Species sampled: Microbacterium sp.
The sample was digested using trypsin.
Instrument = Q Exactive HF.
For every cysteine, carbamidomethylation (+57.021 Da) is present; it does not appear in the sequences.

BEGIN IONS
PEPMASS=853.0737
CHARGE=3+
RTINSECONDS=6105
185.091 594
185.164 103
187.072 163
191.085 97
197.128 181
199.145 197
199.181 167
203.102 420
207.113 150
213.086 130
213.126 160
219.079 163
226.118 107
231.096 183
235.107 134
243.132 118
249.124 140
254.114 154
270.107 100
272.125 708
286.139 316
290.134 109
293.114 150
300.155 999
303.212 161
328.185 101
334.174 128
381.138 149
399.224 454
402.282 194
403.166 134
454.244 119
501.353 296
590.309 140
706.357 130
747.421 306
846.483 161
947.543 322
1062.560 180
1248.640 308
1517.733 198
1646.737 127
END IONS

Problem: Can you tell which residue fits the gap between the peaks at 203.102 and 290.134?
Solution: They sit 87.032 apart, and that matches serine (S) (residue mass 87.032).

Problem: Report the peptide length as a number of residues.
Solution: 22 residues long.

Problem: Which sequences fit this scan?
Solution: TTSMFTEIEGPDWDTVMDVVKR
Estimated probability: 99%

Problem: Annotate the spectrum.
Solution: 185.091: b2-H2O, 187.072: internal EG, 191.085: internal SM-CO, 199.145: internal VV, 203.102: b2, 213.086: internal PD, 219.079: internal SM, 231.096: internal TE, 243.132: internal EI, 249.124: internal FT, 270.107: internal GPD, 272.125: b3-H2O, 290.134: b3, 300.155: internal IEG, 303.212: y2, 402.282: y3, 403.166: b4-H2O, 501.353: y4, 747.421: y6, 846.483: y7, 947.543: y8, 1062.560: y9, 1248.640: y10, 1517.733: y13

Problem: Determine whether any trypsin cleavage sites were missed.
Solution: 1 missed, following K21.